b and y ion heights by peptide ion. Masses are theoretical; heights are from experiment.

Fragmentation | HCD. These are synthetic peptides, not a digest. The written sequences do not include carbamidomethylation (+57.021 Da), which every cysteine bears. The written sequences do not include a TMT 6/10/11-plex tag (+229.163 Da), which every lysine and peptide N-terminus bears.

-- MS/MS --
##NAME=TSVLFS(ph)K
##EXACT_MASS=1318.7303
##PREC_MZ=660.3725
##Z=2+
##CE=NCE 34
331.218(37) [b1]
376.276(100) [y1]
418.250(32) [b2]
495.267(6) [y6^2]
517.318(64) [b3]
630.402(58) [b4]
777.471(19) [b5]

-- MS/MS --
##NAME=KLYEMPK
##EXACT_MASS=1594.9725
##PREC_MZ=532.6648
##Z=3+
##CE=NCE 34
237.168(15) [y2^2]
294.218(25) [b1^2]
350.760(30) [b2^2]
376.276(24) [y1]
432.291(36) [b3^2]
473.328(100) [y2]
496.813(81) [b4^2]
562.333(40) [b5^2]
587.428(6) [b1]
604.369(20) [y3]
610.859(2) [b6^2]
700.512(2) [b2]
733.412(11) [y4]
863.576(2) [b3]
896.475(6) [y5]
992.618(5) [b4]
1009.559(3) [y6]
1123.659(5) [b5]

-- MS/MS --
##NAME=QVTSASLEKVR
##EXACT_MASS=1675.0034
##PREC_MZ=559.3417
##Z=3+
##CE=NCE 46
175.119(87) [y1]
274.187(10) [y2]
316.226(12) [y3^2]
358.229(100) [b1]
457.297(41) [b2]
480.806(6) [y6^2]
516.324(5) [y7^2]
558.345(27) [b3]
559.840(7) [y8^2]
610.364(14) [y9^2]
631.445(6) [y3]
645.377(30) [b4]
659.898(11) [y10^2]
701.919(4) [b9^2]
716.414(23) [b5]
803.446(26) [b6]
873.572(7) [y5]
960.604(17) [y6]
1031.641(14) [y7]
1045.573(20) [b8]
1118.673(21) [y8]
1219.721(28) [y9]
1318.789(17) [y10]

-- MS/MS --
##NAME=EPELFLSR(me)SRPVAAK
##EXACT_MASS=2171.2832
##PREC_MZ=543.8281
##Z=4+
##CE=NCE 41
357.739(3) [y5^2]
359.213(78) [b1]
376.276(33) [y1]
376.579(1) [y8^3]
405.589(2) [y9^3]
435.790(3) [y6^2]
443.284(1) [y10^3]
447.313(46) [y2]
456.266(12) [b2]
479.306(15) [y7^2]
486.947(8) [b10^3]
492.307(2) [y11^3]
518.350(57) [y3]
530.001(20) [y12^3]
564.364(1) [y8^2]
573.016(2) [y13^3]
576.000(3) [b13^3]
585.308(100) [b3]
605.367(57) [y14^3]
607.880(2) [y9^2]
608.350(4) [b8^2]
617.418(9) [y4]
651.866(3) [b9^2]
664.422(2) [y10^2]
698.392(66) [b4]
714.471(33) [y5]
737.956(3) [y11^2]
794.498(2) [y12^2]
845.461(23) [b5]
907.546(4) [y14^2]
958.545(2) [b6]

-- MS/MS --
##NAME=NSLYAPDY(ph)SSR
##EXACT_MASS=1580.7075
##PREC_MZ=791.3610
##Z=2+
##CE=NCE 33
175.119(40) [y1]
262.151(11) [y2]
344.213(50) [b1]
349.183(8) [y3]
431.245(53) [b2]
544.329(71) [b3]
592.213(90) [y4]
707.240(4) [y5]
707.393(96) [b4]
778.430(100) [b5]
804.292(70) [y6]
875.329(48) [y7]
990.509(45) [b7]
1038.393(36) [y8]
1151.477(15) [y9]
1233.539(3) [b8]
1238.509(16) [y10]
1320.571(5) [b9]
1407.603(11) [b10]

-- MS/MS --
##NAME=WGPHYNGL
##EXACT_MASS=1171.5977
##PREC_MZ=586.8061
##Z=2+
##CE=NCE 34
132.102(1) [y1]
189.123(4) [y2]
303.166(4) [y3]
354.195(100) [b4^2]
416.250(9) [b1]
435.727(18) [b5^2]
466.230(1) [y4]
473.271(47) [b2]
492.748(26) [b6^2]
521.259(20) [b7^2]
570.324(18) [b3]
603.289(2) [y5]
700.341(1) [y6]
707.383(54) [b4]
757.363(2) [y7]
870.446(5) [b5]

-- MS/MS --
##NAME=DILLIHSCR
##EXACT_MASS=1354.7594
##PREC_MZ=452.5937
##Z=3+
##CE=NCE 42
175.119(24) [y1]
280.124(23) [y4^2]
335.150(9) [y2]
345.197(72) [b1]
422.182(46) [y3]
458.281(100) [b2]
559.241(49) [y4]
571.365(100) [b3]
672.325(15) [y5]
684.449(25) [b4]
785.409(5) [y6]

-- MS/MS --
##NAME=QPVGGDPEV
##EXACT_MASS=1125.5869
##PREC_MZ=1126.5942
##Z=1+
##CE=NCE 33
344.182(16) [y3]
358.229(76) [b1]
455.282(8) [b2]
459.209(2) [y4]
554.350(23) [b3]
573.251(1) [y6]
611.371(10) [b4]
668.393(7) [b5]
672.320(2) [y7]
769.373(30) [y8]
783.420(100) [b6]
1009.515(6) [b8]

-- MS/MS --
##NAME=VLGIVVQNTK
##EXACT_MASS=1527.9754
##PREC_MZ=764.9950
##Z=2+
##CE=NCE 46
329.239(89) [b1]
376.276(21) [y1]
442.323(39) [b2]
477.323(13) [y2]
499.344(100) [b3]
591.366(10) [y3]
612.428(41) [b4]
711.497(16) [b5]
719.425(5) [y4]
810.565(3) [b6]
818.493(4) [y5]
917.562(2) [y6]

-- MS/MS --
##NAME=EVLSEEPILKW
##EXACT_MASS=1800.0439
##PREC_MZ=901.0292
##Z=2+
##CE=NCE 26
359.213(18) [b1]
458.281(19) [b2]
562.355(14) [y2]
571.365(26) [b3]
658.397(11) [b4]
675.439(10) [y3]
787.440(20) [b5]
798.984(100) [b10^2]
885.576(56) [y5]
916.482(57) [b6]
1014.619(17) [y6]
1126.619(12) [b8]
1143.661(9) [y7]
1230.693(30) [y8]
1239.703(14) [b9]
1343.777(26) [y9]
1442.846(15) [y10]

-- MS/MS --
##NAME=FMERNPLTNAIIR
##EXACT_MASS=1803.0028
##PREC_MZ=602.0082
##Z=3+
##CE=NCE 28
175.119(83) [y1]
397.215(67) [b4^2]
449.279(17) [y8^2]
454.237(83) [b5^2]
584.352(67) [y10^2]
637.322(17) [b3]
666.850(17) [b9^2]
687.415(33) [y6]
702.369(67) [b10^2]
714.393(17) [y12^2]
758.911(100) [b11^2]
815.453(83) [b12^2]
897.552(50) [y8]

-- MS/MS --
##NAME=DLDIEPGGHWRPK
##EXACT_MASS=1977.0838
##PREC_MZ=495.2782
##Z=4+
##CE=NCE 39
315.218(1) [y3^2]
345.197(6) [b1]
356.208(1) [y7^3]
376.276(2) [y1]
388.559(11) [y8^3]
408.258(5) [y4^2]
458.281(7) [b2]
473.328(15) [y2]
476.788(3) [y5^2]
505.298(6) [y6^2]
533.809(34) [y7^2]
573.308(100) [b3]
582.335(85) [y8^2]
646.857(3) [y9^2]
686.392(21) [b4]
815.435(6) [b5]

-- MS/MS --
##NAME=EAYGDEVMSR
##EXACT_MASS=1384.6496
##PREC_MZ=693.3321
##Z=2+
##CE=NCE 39
175.119(63) [y1]
262.151(14) [y2]
359.213(66) [b1]
393.191(12) [y3]
430.250(45) [b2]
492.260(42) [y4]
593.313(26) [b3]
621.302(100) [y5]
650.335(15) [b4]
736.329(7) [y6]
765.362(89) [b5]
793.351(19) [y7]
894.404(94) [b6]
956.414(19) [y8]
993.473(37) [b7]
1027.451(40) [y9]
1124.513(9) [b8]
1211.545(13) [b9]